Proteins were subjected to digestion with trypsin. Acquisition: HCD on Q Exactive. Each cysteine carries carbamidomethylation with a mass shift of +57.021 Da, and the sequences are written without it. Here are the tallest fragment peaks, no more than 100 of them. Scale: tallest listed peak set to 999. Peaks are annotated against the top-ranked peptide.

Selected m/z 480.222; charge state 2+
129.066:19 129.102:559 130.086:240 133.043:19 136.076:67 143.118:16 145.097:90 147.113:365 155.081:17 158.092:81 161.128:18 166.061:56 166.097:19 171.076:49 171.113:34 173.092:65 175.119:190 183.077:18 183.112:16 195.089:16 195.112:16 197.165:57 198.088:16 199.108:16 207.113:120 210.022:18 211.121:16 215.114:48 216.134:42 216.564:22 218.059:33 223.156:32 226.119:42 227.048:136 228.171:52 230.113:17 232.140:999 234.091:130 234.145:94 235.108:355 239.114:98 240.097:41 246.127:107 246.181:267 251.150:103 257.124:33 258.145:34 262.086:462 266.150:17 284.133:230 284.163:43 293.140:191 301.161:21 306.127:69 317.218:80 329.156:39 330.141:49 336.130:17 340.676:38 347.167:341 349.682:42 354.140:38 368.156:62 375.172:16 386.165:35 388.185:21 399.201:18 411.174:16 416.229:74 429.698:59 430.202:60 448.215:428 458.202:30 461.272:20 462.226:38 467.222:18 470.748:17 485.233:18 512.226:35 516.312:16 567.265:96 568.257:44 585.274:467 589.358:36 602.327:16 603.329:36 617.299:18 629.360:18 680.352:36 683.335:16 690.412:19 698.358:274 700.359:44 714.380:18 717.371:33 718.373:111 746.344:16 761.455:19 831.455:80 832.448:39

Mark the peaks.
175.119 y1 +R, 232.140 y2 +G, 347.167 y3 +N(deam), 448.215 y4 +T, 585.274 y5 +H, 293.140 y5(2+), 698.358 y6 +I, 349.682 y6(2+), 429.698 y7(2+) +C, 262.086 b2 +TC, 375.172 b3 +I, 512.226 b4 +H, 158.092 y1-NH3, 215.114 y2-NH3, 329.156 y3-H2O, 330.141 y3-NH3, 430.202 y4-H2O, 567.265 y5-H2O, 284.133 y5-H2O(2+), 680.352 y6-H2O, 340.676 y6-H2O(2+), 234.091 a2, 211.121 internal-HT-CO, 223.156 internal-IH-CO, 239.114 internal-HT, 251.150 internal-IH, 336.130 internal-HTN(deam)-H2O, 354.140 internal-HTN(deam), 467.222 internal-IHTN(deam), 133.043 Imm-C(cam)

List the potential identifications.
TCIHTN(deam)GR, probability 0.99